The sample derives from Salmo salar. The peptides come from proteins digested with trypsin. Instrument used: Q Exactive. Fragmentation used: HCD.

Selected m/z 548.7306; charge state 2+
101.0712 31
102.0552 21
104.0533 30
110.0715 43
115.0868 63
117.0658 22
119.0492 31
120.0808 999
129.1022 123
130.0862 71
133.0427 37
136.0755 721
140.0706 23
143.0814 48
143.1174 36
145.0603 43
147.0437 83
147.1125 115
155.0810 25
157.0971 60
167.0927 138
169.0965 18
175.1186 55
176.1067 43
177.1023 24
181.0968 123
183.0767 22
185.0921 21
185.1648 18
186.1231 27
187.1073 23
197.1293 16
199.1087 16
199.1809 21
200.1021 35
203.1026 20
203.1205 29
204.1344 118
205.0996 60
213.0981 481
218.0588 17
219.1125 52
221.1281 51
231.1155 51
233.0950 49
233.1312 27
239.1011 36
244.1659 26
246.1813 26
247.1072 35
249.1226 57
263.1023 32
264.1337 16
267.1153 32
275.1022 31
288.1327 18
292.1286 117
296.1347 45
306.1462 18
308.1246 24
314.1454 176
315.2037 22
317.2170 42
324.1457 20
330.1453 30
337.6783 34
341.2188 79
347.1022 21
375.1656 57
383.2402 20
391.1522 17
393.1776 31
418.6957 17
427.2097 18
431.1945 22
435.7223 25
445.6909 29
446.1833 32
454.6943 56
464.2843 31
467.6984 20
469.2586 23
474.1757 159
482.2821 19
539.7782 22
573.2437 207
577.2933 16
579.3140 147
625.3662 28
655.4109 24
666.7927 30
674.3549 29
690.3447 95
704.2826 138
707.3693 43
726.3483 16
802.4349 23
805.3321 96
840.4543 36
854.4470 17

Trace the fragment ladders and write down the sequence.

With a charge of 2+, the precursor at m/z 548.7306 amounts to 1095.447 Da as a neutral molecule.

y ladder as read from the C-terminus, with water plus a proton (19.018) as the base:
y1 213.0981: +194.0803 = H(+57.02)
y2 314.1454: +101.0473 = T
y3 474.1757: +160.0303 = C(+57.02)
y4 573.2437: +99.0680 = V
y5 704.2826: +131.0389 = M
y6 805.3321: +101.0495 = T
Subtract the last y ion from the whole peptide (MH+): 291.12 = a mass that would fit Q + Y

b ions, from the N-terminus, starting at a proton (1.007):
b2 145.0603: +144.0530 = a mass that would fit G + S
b3 292.1286: +147.0683 = F
b4 393.1776: +101.0490 = T

Result: [144.0530]FTMVC(+57.02)TH(+57.02), incomplete where a mass is shown.

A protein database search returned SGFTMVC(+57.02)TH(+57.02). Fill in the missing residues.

SG weighs 144.053, for the gap of 144.0530.
Total: 1095.448 Da calculated, 1095.447 Da from the precursor.

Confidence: 90%
Peak annotations: 120.08 [immonium F]; 213.10 [y(1)]; 573.24 [y(4)]; 314.15 [y(2)]; 474.18 [y(3)]; 704.28 [y(5)]; 292.13 [b(3)]; 805.33 [y(6)]; 205.10 [internal-TM-CO]; 375.17 [b(4)-H2O]; 249.12 [internal-FT]; 221.13 [internal-FT-CO]; 231.12 [internal-MV]; 233.10 [internal-TM]; 296.13 [y(2)-H2O]; 145.06 [b(2)]; 110.07 [immonium H]; 133.04 [immonium C(cam)]; 393.18 [b(4)]; 104.05 [immonium M]; 203.12 [internal-MV-CO]; 117.07 [a(2)]; 467.70 [y(7)-H2O++]; 306.15 [internal-GFT]; 288.13 [internal-GFT-H2O]; 264.13 [a(3)]